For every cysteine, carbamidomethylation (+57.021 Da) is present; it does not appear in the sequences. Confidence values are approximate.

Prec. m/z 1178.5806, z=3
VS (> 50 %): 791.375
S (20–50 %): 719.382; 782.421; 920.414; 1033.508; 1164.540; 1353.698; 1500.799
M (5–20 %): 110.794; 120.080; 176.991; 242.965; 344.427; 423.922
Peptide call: LLDFGVHPPTIYFPLNVEEGMMIEPTETESK
Assignment confidence: possible, 60%
Neutral mass: 3532.720 Da
Annotated peaks:
791.38,y7
920.41,y8 +E
1033.51,y9 +I
1164.54,y10 +M
782.42,b7
1353.70,b12
1500.80,b13 +F
120.08,immonium F

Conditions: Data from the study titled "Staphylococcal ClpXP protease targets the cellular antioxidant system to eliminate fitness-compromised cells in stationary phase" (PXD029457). The sample originates from Staphylococcus aureus. Enzyme: trypsin. Instrument = Orbitrap Fusion Lumos.